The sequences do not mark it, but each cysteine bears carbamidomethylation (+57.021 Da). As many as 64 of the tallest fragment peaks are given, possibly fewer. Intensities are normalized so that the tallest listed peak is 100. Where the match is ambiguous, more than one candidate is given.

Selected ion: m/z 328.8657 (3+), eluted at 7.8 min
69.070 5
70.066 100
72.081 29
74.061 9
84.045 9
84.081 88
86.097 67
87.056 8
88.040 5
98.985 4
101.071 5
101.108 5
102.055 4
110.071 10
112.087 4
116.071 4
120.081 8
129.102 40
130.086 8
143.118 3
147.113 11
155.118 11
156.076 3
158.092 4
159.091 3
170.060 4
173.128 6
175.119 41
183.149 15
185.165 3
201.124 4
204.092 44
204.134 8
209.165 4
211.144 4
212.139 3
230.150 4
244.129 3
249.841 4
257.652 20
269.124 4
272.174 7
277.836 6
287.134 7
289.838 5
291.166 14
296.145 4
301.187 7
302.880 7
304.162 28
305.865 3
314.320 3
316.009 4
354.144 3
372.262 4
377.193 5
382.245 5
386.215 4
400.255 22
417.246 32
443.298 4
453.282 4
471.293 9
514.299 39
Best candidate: KTAVAPIER
Estimated probability: 99%
Modifications: none
Chemical formula: C43H77N13O13
Calculated monoisotopic mass: 983.5764 Da
Share of listed intensity explained: 67%
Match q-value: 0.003
Order not fixed by the main ion series: K1-T2
Fragment annotation:
69.070 5 none
70.066 100 imm(P)
72.081 29 imm(V)
74.061 9 imm(T)
84.045 9 imm(E-H2O)
84.081 88 imm(K-NH3)
86.097 67 imm(L/I)
87.056 8 none
88.040 5 none
98.985 4 none
101.071 5 none
101.108 5 a1+
102.055 4 imm(E)
110.071 10 none
112.087 4 imm(R-NH3)
116.071 4 none
120.081 8 none
129.102 40 none
130.086 8 none
143.118 3 none
147.113 11 none
155.118 11 none
156.076 3 none
158.092 4 y1-NH3+
159.091 3 none
170.060 4 none
173.128 6 none
175.119 41 y1+
183.149 15 internal PI-CO
185.165 3 none
201.124 4 none
204.092 44 none
204.134 8 none
209.165 4 none
211.144 4 internal PI
212.139 3 b2-H2O+
230.150 4 b2+
244.129 3 none
249.841 4 none
257.652 20 y4++
269.124 4 none
272.174 7 none
277.836 6 none
287.134 7 y2-NH3+
289.838 5 none
291.166 14 none
296.145 4 none
301.187 7 b3+
302.880 7 none
304.162 28 y2+
305.865 3 none
314.320 3 none
316.009 4 none
354.144 3 none
372.262 4 a4+
377.193 5 none
382.245 5 b4-H2O+
386.215 4 none
400.255 22 b4+
417.246 32 y3+
443.298 4 a5+
453.282 4 b5-H2O+
471.293 9 b5+
514.299 39 y4+

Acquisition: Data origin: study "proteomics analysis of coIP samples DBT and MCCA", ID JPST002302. The sample was obtained from Mus musculus. Sample conditions: genotype: wild type; treatment: IgG control pull-down. The digest was prepared with trypsin. Spectra were acquired by HCD fragmentation; the instrument was Q Exactive.